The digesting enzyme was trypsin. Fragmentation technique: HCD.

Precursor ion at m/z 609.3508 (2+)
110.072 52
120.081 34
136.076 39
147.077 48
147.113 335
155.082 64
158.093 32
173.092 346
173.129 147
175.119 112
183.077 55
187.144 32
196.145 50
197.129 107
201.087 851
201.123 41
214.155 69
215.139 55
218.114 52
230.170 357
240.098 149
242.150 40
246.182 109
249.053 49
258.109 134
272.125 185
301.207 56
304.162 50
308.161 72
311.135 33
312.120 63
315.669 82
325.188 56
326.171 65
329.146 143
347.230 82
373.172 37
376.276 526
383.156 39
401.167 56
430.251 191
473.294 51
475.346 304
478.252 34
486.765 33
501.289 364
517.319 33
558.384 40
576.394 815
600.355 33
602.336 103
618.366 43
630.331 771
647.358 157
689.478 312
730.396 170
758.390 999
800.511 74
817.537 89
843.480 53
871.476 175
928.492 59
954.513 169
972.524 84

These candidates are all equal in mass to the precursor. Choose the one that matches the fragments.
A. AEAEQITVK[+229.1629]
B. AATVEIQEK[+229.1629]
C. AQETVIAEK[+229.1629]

(A)
A count of matched b and y ions gives 8 for A, 1 for B and 2 for C.

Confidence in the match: confident, 99%
Marked peaks: {"y1": 376.28, "y2": 475.35, "y3": 576.39, "y4": 689.48, "y5": 817.54, "b2": 201.09, "b3": 272.13, "b4": 401.17, "y3-H2O": 558.38, "y5-NH3": 800.51, "b2-H2O": 183.08, "b4-H2O": 383.16, "a2": 173.09, "a4": 373.17, "int(AEQ-H2O)": 311.14, "int(AEQ)": 329.15, "whole tag": 230.17}